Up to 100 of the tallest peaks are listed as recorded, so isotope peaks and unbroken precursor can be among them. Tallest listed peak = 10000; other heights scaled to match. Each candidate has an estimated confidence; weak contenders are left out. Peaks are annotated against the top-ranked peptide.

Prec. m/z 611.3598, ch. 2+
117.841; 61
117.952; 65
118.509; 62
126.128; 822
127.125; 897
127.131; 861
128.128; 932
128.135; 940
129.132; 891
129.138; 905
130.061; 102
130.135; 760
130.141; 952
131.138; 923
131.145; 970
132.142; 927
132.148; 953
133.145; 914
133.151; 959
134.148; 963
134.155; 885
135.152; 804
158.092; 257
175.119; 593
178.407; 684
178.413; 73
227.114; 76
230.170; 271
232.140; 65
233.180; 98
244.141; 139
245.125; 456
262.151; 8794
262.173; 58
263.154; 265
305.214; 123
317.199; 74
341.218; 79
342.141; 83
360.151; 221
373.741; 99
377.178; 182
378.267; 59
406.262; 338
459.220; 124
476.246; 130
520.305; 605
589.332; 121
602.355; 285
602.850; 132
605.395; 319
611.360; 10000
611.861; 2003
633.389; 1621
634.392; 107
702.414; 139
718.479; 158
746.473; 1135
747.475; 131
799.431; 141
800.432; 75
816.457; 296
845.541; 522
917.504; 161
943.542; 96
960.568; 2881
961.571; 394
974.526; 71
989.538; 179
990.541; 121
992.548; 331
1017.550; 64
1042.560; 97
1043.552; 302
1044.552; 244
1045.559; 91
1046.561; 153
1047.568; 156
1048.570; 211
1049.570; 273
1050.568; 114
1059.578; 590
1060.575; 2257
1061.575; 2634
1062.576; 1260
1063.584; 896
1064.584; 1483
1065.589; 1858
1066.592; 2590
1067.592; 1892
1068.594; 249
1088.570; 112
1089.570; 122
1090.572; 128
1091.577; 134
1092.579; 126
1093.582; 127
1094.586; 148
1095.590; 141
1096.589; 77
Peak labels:
y1 +R: 175.119
y2 +S: 262.151
y3 +D: 377.178
y4 +V: 476.246
y5 +I: 589.332
y6 +L: 702.414
y7 +N: 816.457
b1 +[+304.2071]-T: 406.262
b2 +N: 520.305
b3 +L: 633.389
b4 +I: 746.473
b5 +V: 845.541
b6 +D: 960.568
y1-NH3: 158.092
y2-H2O: 244.141
y2-NH3: 245.125
y3-NH3: 360.151
y4-NH3: 459.220
y7-NH3: 799.431
b6-NH3: 943.542
a1: 378.267
a3: 605.395
a4: 718.479
prec-H2O^2: 602.355
prec^2: 611.360
internal NLI: 341.218
whole tag: 305.214
reporter ion: 126.128
reporter ion: 127.125
reporter ion: 127.131
reporter ion: 128.128
reporter ion: 128.135
reporter ion: 129.132
reporter ion: 129.138
reporter ion: 130.135
reporter ion: 130.141
reporter ion: 131.138
reporter ion: 131.145
reporter ion: 132.142
reporter ion: 132.148
reporter ion: 133.145
reporter ion: 133.151
reporter ion: 134.148
reporter ion: 134.155
reporter ion: 135.152
y2 13C: 263.154
prec^2 13C: 611.861
b3 13C: 634.392
b4 13C: 747.475
y7-NH3 13C: 800.432
b6 13C: 961.571
Assignment: [+304.2071]-TNLIVDSR
Confidence: 99%
Modified residues: a TMTpro tag on the N-terminus | Elemental formula: C46[13C]7H93N13[15N]2O17 | Monoisotopic mass: 1220.7049 Da | Mass error: +0.1 ppm | Bond coverage: 7 of 7 | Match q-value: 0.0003 | Source protein: TRAF-interacting protein with FHA domain-containing protein A (TIFA, Q96CG3) | Location: 94-101

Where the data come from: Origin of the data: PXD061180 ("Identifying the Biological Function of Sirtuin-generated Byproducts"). Taxon: Homo sapiens. Sample conditions: strain: HCT116; material: cell lysate; extract: soluble fraction after 48-58 °C heat gradient; multiplexed treatments: water control, O-acetyl-ADP-ribose, ADP-ribose, nicotinamide, NAD, AMP (1 mM each). Proteins were proteolysed with trypsin. Fragmentation was carried out by HCD, with Orbitrap Fusion Lumos as the instrument.